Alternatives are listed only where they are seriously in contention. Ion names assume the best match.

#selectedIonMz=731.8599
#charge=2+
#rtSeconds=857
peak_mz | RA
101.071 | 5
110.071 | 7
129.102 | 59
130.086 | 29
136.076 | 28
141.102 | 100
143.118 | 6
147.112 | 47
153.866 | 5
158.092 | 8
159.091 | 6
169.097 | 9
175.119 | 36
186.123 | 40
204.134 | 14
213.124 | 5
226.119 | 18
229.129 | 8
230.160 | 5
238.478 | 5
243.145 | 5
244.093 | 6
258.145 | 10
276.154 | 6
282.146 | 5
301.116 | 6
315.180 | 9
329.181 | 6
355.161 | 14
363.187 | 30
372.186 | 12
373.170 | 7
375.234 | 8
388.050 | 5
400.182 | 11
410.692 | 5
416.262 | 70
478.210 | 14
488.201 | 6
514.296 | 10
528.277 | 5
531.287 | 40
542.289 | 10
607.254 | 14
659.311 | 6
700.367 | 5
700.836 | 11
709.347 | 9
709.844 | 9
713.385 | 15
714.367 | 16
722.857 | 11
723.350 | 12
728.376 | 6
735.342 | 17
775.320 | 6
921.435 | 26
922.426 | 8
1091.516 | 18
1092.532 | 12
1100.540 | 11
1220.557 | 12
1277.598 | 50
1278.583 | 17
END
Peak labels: 147.112 y(1), 276.154 y(2), 363.187 y(3), 478.210 y(4), 607.254 y(5), 735.342 y(6), 921.435 y(7), 1091.516 y(9), 1220.557 y(10), 1277.598 y(11), 186.123 b(1), 243.145 b(2), 372.186 b(3), 542.289 b(5), 728.376 b(6), 1100.540 b(9), 129.102 y(1)-18, 130.086 y(1)-17, 258.145 y(2)-18, 226.119 b(2)-17, 355.161 b(3)-17, 514.296 a(5), 722.857 precursor-18^2+, 723.350 precursor-17^2+, 244.093 int(GEG), 315.180 int(WK), 373.170 int(KED), 159.091 imm(W)
Best candidate: [Carbamidomethyl]-KGEGIWKEDSEK
Match probability: 0.75
Close rivals: K[Carbamidomethyl]GEGIWKEDSEK (0.15)
Protein match: Protein C3orf33 (C3orf33, Q6P1S2) | Location: 211-222 | Species: Homo sapiens | Measured neutral mass: 1461.705 Da

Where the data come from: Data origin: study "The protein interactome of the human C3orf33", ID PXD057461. Species of origin: Homo sapiens. Recorded for this sample: strain: U2OS; material: cells; genotype: stable expression of 3xFlag-tagged C3orf33; treatment: anti-Flag affinity purification; medium: DMEM high glucose with 10% FBS; extract: anti-Flag bead eluate (3xFlag peptide competition). The digest was prepared with trypsin. The spectra were recorded on Q Exactive.